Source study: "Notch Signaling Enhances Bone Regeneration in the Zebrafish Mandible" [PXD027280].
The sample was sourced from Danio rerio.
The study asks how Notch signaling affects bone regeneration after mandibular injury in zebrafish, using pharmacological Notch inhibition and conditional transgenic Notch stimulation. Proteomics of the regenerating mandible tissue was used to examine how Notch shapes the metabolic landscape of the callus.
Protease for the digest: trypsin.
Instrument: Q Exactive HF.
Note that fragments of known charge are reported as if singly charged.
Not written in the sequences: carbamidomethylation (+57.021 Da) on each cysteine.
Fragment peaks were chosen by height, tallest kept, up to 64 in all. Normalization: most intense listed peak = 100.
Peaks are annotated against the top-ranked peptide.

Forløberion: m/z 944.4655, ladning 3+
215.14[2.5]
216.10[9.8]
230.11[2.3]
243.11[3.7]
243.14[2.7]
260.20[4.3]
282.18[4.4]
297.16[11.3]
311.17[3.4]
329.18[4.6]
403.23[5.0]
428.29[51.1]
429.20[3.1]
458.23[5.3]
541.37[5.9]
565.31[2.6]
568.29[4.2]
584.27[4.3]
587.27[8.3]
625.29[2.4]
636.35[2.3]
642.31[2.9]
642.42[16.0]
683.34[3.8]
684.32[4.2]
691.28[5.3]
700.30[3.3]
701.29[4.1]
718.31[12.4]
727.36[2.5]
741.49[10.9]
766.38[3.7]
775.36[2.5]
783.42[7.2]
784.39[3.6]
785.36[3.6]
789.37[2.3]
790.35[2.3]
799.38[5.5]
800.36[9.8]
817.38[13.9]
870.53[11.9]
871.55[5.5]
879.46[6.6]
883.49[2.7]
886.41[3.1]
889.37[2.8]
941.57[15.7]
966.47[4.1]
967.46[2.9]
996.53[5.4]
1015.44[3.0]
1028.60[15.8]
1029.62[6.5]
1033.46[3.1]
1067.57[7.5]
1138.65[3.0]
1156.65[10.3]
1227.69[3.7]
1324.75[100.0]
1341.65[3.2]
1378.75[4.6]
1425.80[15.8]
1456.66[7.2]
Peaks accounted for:
y2	260.20
y4	428.29
y5	541.37
y6	642.42
y7	741.49
y8	870.53
y9	941.57
y10	1028.60
y11	1156.65
y12	1227.69
y13	1324.75
y14	1425.80
b2	216.10
b3	329.18
b4	458.23
b5	587.27
b6	718.31
b7	817.38
b9	1033.46
y11-H2O	1138.65
b3-H2O	311.17
b6-H2O	700.30
b6-NH3	701.29
b7-H2O	799.38
b7-NH3	800.36
b8-H2O	886.41
b9-H2O	1015.44
internal TL	215.14
internal QT	230.11
internal NQ	243.11
internal LE	243.14
internal LPA	282.18
internal PAQ	297.16
Plausible peptides:
  NTLEEMVSEMNQTPAQSAEVTLPAIK: 99%
Theoretical neutral mass: 2830.3729 Da | Precursor error: +0.6 ppm | Bonds covered: 19 of 25 | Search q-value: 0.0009 | Source protein: Plasma protease C1 inhibitor isoform X1 (serping1, A0ACD6B6R5) | Location: 530-555 | Protein's organism: Danio rerio